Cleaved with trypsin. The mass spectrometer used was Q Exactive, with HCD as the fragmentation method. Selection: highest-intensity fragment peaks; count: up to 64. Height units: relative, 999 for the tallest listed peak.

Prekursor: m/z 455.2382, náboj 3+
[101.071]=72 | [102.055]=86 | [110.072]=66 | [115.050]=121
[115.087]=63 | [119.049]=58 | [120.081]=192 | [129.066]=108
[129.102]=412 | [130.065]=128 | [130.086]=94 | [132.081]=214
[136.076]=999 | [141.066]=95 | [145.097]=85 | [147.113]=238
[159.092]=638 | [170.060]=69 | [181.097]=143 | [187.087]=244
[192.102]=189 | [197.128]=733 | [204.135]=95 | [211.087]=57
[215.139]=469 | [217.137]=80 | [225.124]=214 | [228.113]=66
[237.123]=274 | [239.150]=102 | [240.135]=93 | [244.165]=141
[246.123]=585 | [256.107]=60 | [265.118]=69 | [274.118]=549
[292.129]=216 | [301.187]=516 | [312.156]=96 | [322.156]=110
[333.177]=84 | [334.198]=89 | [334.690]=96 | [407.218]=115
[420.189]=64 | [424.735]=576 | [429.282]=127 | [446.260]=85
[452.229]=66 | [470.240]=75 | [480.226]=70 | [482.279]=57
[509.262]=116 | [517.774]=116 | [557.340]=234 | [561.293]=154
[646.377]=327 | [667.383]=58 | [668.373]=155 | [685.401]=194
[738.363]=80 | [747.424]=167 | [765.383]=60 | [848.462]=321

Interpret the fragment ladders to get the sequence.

The precursor ion (m/z 455.2382, charge 3+) has a neutral mass of 1362.693 Da.

y ions, from the C-terminus, starting at water plus a proton (19.018):
y1 147.113: +128.095 = K
y2 204.135: +57.022 = G
y3 301.187: +97.052 = P
y4 429.282: +128.095 = K
y5 557.340: +128.058 = Q
y6 685.401: +128.061 = Q
y7 848.462: +163.061 = Y
How far from the last y ion to MH+? 515.24 = a stretch of undetermined residues

These steps get as far as [515.24]YQQKPGK, leaving the gaps open.

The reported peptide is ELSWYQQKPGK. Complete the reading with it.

- ELSW: calculated 515.238, observed 515.24
Calculated mass 1362.693 Da; observed 1362.693 Da.

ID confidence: 99%
Peak identities: [(101.07, "immonium Q"), (102.06, "a1"), (129.10, "y1-H2O"), (130.09, "y1-NH3"), (136.08, "immonium Y"), (147.11, "y1"), (159.09, "immonium W"), (204.14, "y2"), (215.14, "a2"), (225.12, "b2-H2O"), (246.12, "int. SW-CO"), (256.11, "int. SW-H2O"), (274.12, "int. SW"), (292.13, "int. YQ"), (301.19, "y3"), (312.16, "b3-H2O"), (334.69, "y6-NH3++"), (420.19, "int. YQQ"), (424.74, "y7++"), (429.28, "y4"), (509.26, "y8-NH3++"), (517.77, "y8++"), (557.34, "y5"), (561.29, "y9++"), (668.37, "y6-NH3"), (685.40, "y6"), (848.46, "y7")]